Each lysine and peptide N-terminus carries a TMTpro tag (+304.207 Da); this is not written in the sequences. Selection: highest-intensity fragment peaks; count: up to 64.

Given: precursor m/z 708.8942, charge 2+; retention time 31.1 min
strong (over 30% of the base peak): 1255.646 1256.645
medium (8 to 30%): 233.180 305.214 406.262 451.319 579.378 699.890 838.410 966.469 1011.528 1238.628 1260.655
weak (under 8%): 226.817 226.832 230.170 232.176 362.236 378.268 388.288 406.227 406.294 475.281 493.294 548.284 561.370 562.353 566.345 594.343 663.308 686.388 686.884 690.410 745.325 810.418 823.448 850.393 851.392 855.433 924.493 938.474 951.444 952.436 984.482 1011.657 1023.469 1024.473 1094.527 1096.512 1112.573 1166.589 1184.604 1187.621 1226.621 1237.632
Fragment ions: {"451.319": "y1+ +K", "579.378": "y2+ +Q", "823.448": "y4+ +DE", "924.493": "y5+ +T", "1011.528": "y6+ +S", "406.262": "b1+ +T", "493.294": "b2+ +S", "594.343": "b3+ +T", "838.410": "b5+ +DE", "966.469": "b6+ +Q", "561.370": "y2-H2O+", "562.353": "y2-NH3+", "690.410": "y3-H2O+", "475.281": "b2-H2O+", "378.268": "a1+", "566.345": "a3+", "810.418": "a5+", "938.474": "a6+", "699.890": "p-H2O++", "305.214": "intact tag"}
Peptide call: TSTDEQK
How sure: 99%
Modified residues: only the fixed ones
Elemental formula: C47[13C]14H103N11[15N]4O22
Calculated mass: 1415.7753 Da
Precursor mass error: -1.0 ppm
Intensity explained: 33%
Cleavages seen: 5 of 6
Precursor neutral mass: 1415.774 Da
Order taken from the database: D4-E5

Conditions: Protease for the digest: trypsin. MS used: Orbitrap Fusion Lumos.